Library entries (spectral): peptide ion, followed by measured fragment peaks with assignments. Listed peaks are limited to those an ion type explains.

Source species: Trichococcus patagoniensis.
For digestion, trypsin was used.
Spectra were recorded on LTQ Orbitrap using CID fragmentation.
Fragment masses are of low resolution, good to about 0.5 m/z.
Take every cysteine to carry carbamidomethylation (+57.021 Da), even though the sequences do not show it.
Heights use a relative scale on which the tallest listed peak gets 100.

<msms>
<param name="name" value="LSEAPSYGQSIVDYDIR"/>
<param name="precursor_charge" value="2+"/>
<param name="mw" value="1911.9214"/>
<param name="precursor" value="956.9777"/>
<MZ>330.02 401.02 498.23 566.37 681.25 682.30 730.24 748.11 757.27 780.19 781.25 792.34 805.10 806.16 893.16 915.14 933.18 934.22 980.34 981.48 1002.35 1108.26 1165.37 1166.43 1232.32 1233.45 1328.40 1329.30 1347.21 1415.48 1512.56 1513.59 1583.59 1625.36 1626.30 1738.44 1739.37</MZ>
<int>4 8 3 14 35 5 10 46 100 31 5 31 5 3 4 6 13 6 22 6 3 5 36 23 24 6 14 8 13 6 62 30 3 14 12 12 4</int>
<ion>"b3" "b4" "b5" "y4" "y5" "y5 13C" "b7-H2O" "b7" "y13++" "y6" "y6 13C" "y14++" "b8" "b8 13C" "y7" "b9-H2O" "b9" "b9 13C" "y8" "y8 13C" "b10-H2O" "y9" "y10" "y10 13C" "b12" "b12 13C" "y11" "y11 13C" "b13" "y12" "y13" "y13 13C" "y14" "b15" "b15 13C" "b16" "b16 13C"</ion>
</msms>
ID confidence: firm

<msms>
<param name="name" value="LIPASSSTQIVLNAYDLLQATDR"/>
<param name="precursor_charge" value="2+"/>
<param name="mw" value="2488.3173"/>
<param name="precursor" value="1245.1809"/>
<MZ>590.27 703.34 816.58 998.36 1123.01 1131.94 1165.26 1279.59 1392.48 1491.63 1558.68 1604.89 1786.72 1899.61</MZ>
<int>7 9 24 32 24 100 16 22 55 8 18 14 34 31</int>
<ion>"y5" "y6" "y7" "b10" "y21-H2O++" "y21++" "y10" "y11" "y12" "y13" "b15" "y14" "b17" "b18"</ion>
</msms>
ID confidence: firm

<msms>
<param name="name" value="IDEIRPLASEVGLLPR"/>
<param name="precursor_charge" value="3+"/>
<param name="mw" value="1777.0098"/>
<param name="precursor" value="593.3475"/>
<MZ>272.39 385.37 497.95 555.31 562.76 612.36 640.72 697.15 753.66 766.43 775.33 833.05 995.70 1124.50</MZ>
<int>32 21 31 100 96 63 78 44 42 28 18 7 20 30</int>
<ion>"y2" "y3" "b9++ or y4" "y5" "b10++" "b11++" "b12++" "b13++" "b14++" "y7-NH3 or y14-H2O++" "y14++" "y15++" "b9" "b10"</ion>
</msms>
ID confidence: firm

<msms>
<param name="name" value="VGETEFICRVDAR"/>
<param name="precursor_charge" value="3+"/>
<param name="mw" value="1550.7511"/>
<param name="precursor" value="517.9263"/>
<MZ>175.17 246.26 388.48 583.38 634.02 653.97 698.31 717.89 726.99 758.22</MZ>
<int>15 21 11 9 21 23 29 26 100 8</int>
<ion>"y1" "y2" "y6++ or b7++" "y9++" "y10++" "b11++" "y11++" "y12-H2O++" "y12++" "b7-H2O or y6-H2O"</ion>
</msms>
ID confidence: firm